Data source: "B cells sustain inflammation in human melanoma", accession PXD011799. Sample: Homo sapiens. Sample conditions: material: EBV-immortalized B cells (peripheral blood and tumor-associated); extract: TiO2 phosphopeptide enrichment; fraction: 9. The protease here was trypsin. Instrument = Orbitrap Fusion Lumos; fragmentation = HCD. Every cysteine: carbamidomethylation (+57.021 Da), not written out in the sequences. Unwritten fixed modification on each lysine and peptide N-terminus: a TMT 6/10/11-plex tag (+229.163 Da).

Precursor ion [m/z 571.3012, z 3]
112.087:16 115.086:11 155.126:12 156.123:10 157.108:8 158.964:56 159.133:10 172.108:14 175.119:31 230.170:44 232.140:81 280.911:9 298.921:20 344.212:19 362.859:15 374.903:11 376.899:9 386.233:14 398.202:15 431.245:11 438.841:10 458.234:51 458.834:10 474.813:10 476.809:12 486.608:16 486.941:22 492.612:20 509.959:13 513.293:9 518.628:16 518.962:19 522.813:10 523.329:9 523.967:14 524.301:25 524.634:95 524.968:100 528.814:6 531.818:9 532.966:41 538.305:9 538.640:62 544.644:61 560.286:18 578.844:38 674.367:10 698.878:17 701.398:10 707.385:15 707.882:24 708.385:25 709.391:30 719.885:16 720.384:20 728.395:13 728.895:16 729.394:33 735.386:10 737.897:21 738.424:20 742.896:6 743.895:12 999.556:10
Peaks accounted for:
m/z 175.12: y1+
m/z 232.14: y2+
m/z 458.23: y4+
m/z 344.21: b1+
m/z 431.25: b2+
m/z 560.29: b3+
m/z 157.11: y1-H2O+
m/z 528.81: b5-NH3++
m/z 578.84: b6-H3PO4++
m/z 538.64: precursor-H3PO4+++
m/z 112.09: imm. R-NH3
m/z 230.17: intact tag
Candidates, best first:
- NSERKT[+79.9663]PEGR (prob. 99%)
Mods: phosphorylation on T6
Calculated mass: 1710.8820 Da
Share of listed intensity explained: 27%
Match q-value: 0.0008
Source protein: Mitochondrial import receptor subunit TOM70 (TOMM70, O94826)
Protein's organism: Homo sapiens